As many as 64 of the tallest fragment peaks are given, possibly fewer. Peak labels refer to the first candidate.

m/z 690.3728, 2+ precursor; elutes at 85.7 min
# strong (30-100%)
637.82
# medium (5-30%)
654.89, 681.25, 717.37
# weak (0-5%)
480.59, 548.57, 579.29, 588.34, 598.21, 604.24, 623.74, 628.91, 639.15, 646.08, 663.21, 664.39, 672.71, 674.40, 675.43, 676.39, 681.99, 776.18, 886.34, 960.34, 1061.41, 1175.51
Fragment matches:
  604.24 b3
  663.21 y6
  664.39 y6+i
  681.25 p-H2O(2+)
  717.37 b4
  960.34 b6
  1175.51 b8
Leading candidate: (tmt)-NFILDQTNVS
Chance of being right: 0.90
Elemental formula: C58[13C]4H99N14[15N]O20; Calculated mass: 1378.7295 Da; Precursor error: +1.1 ppm; Bond coverage: 4 of 9; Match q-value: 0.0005; Protein match: Heterogeneous nuclear ribonucleoprotein U (HNRNPU, Q00839); Specificity: one end was not made by the enzyme

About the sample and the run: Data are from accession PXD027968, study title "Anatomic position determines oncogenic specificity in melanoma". This one is from Homo sapiens. The sample: strain: WM3918; material: melanoma cells; genotype: CRKL overexpression; extract: anti-V5 immunoprecipitation; multiplexed groups: V5-tagged CRKL bait (6 replicates) and untagged CRKL control (5 replicates). Protease: trypsin. The fragmentation method was CID, and the measurements were made on Orbitrap Fusion Lumos. Expect fragment mass errors of up to 0.5 m/z.